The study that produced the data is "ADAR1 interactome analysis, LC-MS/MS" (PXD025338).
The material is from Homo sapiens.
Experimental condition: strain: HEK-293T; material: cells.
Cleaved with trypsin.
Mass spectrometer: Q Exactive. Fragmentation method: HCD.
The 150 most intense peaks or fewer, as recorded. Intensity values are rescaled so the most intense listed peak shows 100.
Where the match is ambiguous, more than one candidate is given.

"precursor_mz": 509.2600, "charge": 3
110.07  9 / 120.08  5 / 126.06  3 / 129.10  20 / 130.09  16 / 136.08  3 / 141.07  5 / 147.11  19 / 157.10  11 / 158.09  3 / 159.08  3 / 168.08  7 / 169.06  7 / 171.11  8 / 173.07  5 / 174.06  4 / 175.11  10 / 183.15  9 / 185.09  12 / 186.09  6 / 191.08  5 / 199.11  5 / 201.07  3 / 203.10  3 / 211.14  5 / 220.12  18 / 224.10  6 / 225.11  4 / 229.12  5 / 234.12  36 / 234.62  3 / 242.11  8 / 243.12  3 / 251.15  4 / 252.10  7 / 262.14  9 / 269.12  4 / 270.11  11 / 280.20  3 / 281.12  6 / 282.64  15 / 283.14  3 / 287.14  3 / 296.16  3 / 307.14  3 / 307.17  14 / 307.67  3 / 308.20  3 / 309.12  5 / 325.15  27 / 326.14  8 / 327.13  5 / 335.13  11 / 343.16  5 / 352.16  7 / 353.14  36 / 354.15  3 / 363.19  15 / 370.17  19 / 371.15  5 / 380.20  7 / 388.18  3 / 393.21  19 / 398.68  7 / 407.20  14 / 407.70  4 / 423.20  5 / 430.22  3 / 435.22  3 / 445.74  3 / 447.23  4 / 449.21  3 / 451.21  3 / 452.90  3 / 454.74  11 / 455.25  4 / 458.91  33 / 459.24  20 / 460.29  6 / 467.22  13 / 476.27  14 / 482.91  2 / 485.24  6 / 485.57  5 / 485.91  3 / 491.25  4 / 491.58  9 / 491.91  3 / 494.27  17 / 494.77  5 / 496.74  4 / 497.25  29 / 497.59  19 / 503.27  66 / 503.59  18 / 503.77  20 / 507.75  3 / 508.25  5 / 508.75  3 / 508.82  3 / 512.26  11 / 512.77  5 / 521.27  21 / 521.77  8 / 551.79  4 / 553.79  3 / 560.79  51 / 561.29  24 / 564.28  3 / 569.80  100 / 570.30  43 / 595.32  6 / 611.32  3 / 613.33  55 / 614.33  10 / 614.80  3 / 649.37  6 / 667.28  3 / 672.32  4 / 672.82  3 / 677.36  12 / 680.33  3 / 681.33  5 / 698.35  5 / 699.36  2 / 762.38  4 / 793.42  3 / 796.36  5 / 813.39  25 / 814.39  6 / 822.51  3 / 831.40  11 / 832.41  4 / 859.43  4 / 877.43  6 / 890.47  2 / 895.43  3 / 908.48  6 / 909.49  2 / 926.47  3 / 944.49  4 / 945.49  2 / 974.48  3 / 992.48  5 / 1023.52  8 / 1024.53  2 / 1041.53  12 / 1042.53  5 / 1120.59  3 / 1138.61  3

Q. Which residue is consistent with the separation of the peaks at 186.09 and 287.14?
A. The gap is 101.05, which matches threonine (T), residue mass 101.05.

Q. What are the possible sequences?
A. QGTTPPIW[+31.9898]HLTDK - high, 90%

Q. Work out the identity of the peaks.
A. 569.80 [y_9++], 613.33 [y_5], 560.79 [y_9-H2O++], 570.30 [y_9++ isotope], 813.39 [y_6-H2O], 561.29 [y_9-H2O++ isotope], 521.27 [y_8++], 129.10 [y_1-H2O], 370.17 [b_4-H2O], 147.11 [y_1], 130.09 [y_1-NH3], 363.19 [y_3], 407.20 [y_6-H2O++], 476.27 [y_4], 307.17 [y_5++], 467.22 [b_5-H2O], 185.09 [internal TT-H2O], 1041.53 [y_8], 677.36 [b_7-H2O], 270.11 [b_3-NH3], 512.26 [y_8-H2O++], 831.40 [y_6], 175.11 [internal TT-CO], 614.33 [y_5 isotope], 262.14 [y_2], 110.07 [immonium H], 183.15 [internal PI-CO], 1023.52 [y_8-H2O], 171.11 [internal TP-CO], 521.77 [y_8++ isotope], 169.06 [b_2-NH3], 168.08 [b_2-H2O], 186.09 [b_2], 814.39 [y_6-H2O isotope], 485.24 [b_5], 595.32 [y_5-H2O], 1042.53 [y_8 isotope], 141.07 [internal GT-H2O], 512.77 [y_8-H2O++ isotope], 371.15 [b_4-NH3], 681.33 [b_12-H2O++], 199.11 [internal TP], 211.14 [internal PI], 832.41 [y_6 isotope], 251.15 [internal HL], 944.49 [y_7], 407.70 [y_6-H2O++ isotope], 269.12 [b_3-H2O], 895.43 [b_8-H2O], 611.32 [y_10-H2O++], 159.08 [internal GT], 308.20 [internal PPI], 926.47 [y_7-H2O], 158.09 [a_2], 388.18 [b_4], 203.10 [internal TT], 296.16 [internal TPP], 307.67 [y_5++ isotope], 287.14 [b_3], 1024.53 [y_8-H2O isotope], 945.49 [y_7 isotope]

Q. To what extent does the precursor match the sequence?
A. Theoretical m/z = 509.2597, thus error = +0.6 ppm.

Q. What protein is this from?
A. Double-stranded RNA-specific adenosine deaminase (ADAR, P55265), residues 346 to 358.